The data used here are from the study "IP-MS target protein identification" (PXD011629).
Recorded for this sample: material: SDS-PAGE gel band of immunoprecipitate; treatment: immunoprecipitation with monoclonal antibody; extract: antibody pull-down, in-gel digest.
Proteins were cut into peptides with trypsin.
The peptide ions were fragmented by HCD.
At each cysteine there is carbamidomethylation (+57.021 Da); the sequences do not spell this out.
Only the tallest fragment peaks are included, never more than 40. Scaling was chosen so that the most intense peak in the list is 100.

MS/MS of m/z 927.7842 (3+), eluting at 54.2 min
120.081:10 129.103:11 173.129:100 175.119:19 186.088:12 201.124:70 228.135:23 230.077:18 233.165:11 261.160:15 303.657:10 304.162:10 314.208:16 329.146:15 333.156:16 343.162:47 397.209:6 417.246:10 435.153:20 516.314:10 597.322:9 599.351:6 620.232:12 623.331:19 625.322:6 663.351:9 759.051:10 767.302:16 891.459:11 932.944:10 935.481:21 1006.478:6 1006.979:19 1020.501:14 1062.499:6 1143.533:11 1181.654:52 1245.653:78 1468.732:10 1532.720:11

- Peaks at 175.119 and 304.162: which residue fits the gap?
  Peak-to-peak difference 129.043; matches glutamate (E), residue mass 129.043.

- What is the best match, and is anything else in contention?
  SLLNDVQFGQFGDDPKEEVM(ox)VLER
Confidence: confident
Other candidates: nothing close

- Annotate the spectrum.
  120.081 = F immonium | 173.129 = a2 | 175.119 = y1 | 186.088 = internal GQ | 201.124 = b2 | 228.135 = internal LN | 230.077 = internal ND | 304.162 = y2 | 314.208 = b3 | 329.146 = internal NDV | 333.156 = internal QFG | 343.162 = internal LND | 417.246 = y3 | 435.153 = internal FGDD | 516.314 = y4 | 599.351 = y5-CH4SO | 623.331 = y10²⁺ | 625.322 = b6-NH3 | 663.351 = y5 | 891.459 = y7 | 932.944 = y16²⁺ | 1006.478 = y17²⁺ | 1020.501 = y8 | 1181.654 = y10-CH4SO | 1245.653 = y10 | 1468.732 = y13-CH4SO | 1532.720 = y13

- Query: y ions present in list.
  y1, y2, y3, y4, y5, y7, y8, y10, y13, y16 and y17.

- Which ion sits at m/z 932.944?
  Peak at m/z 932.944, assigned y16²⁺: the last 16 residues (GQFGDDPKEEVMVLER), charge 2+.

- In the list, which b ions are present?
  b2 and b3.